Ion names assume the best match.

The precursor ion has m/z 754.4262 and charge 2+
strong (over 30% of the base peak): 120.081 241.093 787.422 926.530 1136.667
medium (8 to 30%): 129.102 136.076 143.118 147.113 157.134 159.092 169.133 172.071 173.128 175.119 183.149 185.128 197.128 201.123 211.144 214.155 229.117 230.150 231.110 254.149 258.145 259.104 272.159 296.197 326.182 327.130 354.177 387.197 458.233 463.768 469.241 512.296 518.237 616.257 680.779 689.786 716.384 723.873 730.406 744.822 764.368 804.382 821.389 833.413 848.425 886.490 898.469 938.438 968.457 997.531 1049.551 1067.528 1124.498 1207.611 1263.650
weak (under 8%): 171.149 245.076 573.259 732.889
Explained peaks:
175.119  y1 +R
730.406  y6
926.530  y8 +PV
463.768  y8²⁺
1136.667  y10 +PL
172.071  b2 +[+57.0215]-GG
259.104  b3 +S
469.241  b5 +LP
241.093  b3-H2O
354.177  b4-H2O
231.110  a3
258.145  GSL internal
Peptide candidates:
- [+57.0215]-GGSLPLPVEVVEVR: 70%

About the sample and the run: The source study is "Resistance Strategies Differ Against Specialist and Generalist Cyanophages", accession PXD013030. Proteins extracted in 2% SDC with sonication, reduced, alkylated and digested twice with trypsin, desalted on C18 tips; label-free reverse-phase nanoLC (180 min gradient) on a Q Exactive Plus, positive mode, top-10 HCD. Sample details: organism: Synechococcus; treatment: cyanophage infection. Digestion protease: trypsin. Fragmentation used: HCD.